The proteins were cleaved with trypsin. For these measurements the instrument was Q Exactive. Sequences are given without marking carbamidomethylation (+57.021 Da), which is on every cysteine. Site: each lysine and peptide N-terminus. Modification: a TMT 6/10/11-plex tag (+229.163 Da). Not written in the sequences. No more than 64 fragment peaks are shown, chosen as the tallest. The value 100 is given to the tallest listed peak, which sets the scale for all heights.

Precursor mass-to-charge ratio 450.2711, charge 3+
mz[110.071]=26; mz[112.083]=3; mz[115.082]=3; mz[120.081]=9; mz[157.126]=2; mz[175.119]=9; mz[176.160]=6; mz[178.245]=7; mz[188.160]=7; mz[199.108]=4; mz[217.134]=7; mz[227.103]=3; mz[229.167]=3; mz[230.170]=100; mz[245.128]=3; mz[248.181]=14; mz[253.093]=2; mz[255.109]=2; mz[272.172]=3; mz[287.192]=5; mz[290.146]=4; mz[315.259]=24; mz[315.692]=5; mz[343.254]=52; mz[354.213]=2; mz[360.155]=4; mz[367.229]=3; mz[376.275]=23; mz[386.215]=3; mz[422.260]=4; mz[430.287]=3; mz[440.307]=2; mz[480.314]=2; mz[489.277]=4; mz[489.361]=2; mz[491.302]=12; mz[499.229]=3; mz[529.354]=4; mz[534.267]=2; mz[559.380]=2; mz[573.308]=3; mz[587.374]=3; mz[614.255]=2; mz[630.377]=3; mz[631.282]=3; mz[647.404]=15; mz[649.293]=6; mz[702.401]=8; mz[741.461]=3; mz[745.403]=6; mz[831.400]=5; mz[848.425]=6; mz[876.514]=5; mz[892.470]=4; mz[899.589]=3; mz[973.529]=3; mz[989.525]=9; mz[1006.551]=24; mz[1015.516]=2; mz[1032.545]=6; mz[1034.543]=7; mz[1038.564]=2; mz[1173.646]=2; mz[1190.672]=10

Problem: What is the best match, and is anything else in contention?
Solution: IPFDRDK
Posterior probability: 99%

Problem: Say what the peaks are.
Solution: 120.081 -> immonium F | 230.170 -> whole tag | 315.259 -> a1+ | 315.692 -> y3-NH3++ | 343.254 -> b1+ | 360.155 -> internal PFD | 376.275 -> y1+ | 440.307 -> b2+ | 491.302 -> y2+ | 559.380 -> a3+ | 587.374 -> b3+ | 630.377 -> y3-NH3+ | 631.282 -> internal PFDRD | 647.404 -> y3+ | 702.401 -> b4+ | 745.403 -> y4-NH3+ | 892.470 -> y5-NH3+ | 973.529 -> b6+ | 989.525 -> y6-NH3+ | 1006.551 -> y6+

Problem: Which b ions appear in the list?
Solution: b1, b2, b3, b4 and b6.

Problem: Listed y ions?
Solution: y1, y2, y3 and y6.

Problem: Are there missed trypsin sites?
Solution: The count is 1, after R5.

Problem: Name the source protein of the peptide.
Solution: GPALPP motifs-containing protein 1 (GPALPP1, Q8IXQ4), residues 299 to 305.